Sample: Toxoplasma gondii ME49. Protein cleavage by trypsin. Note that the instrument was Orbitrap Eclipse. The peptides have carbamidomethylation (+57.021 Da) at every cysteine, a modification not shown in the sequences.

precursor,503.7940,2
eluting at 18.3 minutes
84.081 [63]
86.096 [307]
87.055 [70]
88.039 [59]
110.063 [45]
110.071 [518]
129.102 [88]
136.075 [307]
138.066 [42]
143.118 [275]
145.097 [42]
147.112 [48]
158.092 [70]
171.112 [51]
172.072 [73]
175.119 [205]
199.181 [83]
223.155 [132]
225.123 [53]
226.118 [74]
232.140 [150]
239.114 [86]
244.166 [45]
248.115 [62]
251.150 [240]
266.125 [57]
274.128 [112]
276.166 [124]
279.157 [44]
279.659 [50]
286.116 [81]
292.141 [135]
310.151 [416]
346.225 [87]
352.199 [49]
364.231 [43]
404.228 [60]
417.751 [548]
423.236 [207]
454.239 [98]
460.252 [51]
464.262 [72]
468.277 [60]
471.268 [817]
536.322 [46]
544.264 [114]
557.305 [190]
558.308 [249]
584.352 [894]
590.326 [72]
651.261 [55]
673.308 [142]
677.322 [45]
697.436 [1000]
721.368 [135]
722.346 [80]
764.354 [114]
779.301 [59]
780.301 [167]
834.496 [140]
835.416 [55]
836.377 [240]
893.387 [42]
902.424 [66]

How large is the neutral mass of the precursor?
Neutral mass = 2 × (m/z − 1.00728) = 1005.573 Da.

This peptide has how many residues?
The peptide has 9 residues.

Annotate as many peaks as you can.
y1 +R	175.119
y4 +PQA	471.268
y5 +L	584.352
y6 +L	697.436
y7 +H	834.496
y7^2+	417.751
y8^2+ +T	468.277
b3 +ATH	310.151
b4 +L	423.236
b5 +L	536.322
y1-17	158.092
y4-17	454.239
b3-18	292.141
a2	145.097
internal HL-28	223.155
internal PQ	226.118
internal TH	239.114
internal HL	251.150
internal THL	352.199
L/I immonium	86.096
H immonium	110.071

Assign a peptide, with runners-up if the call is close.
ATHLLPQAR
Estimated confidence: 99%

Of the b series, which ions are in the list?
b3, b4 and b5.

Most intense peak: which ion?
At m/z 697.436: y6, corresponding to the last 6 residues (LLPQAR), charge 1+.